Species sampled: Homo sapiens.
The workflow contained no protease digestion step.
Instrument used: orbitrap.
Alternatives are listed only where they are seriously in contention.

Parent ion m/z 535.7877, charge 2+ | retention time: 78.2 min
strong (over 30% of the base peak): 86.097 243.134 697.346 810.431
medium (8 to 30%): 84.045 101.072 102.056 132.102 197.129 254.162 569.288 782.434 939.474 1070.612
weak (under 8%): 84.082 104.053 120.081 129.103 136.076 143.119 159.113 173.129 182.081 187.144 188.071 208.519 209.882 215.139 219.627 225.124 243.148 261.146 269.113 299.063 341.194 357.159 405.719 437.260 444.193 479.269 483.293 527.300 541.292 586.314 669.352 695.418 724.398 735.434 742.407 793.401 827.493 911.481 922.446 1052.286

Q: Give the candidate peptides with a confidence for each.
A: RPSPMQLEL (0.99)

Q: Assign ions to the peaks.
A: 84.045 imm. E-H2O | 86.097 imm. L/I | 101.072 imm. Q | 102.056 imm. E | 104.053 imm. M | 132.102 y1+ | 219.627 b4++ | 243.134 y2-H2O+ | 254.162 b2+ | 261.146 y2+ | 341.194 b3+ | 357.159 internal PMQ | 405.719 b7++ | 444.193 internal SPMQ | 541.292 a5+ | 569.288 b5+ | 669.352 a6+ | 697.346 b6+ | 782.434 a7+ | 793.401 b7-NH3+ | 810.431 b7+ | 911.481 a8+ | 922.446 b8-NH3+ | 939.474 b8+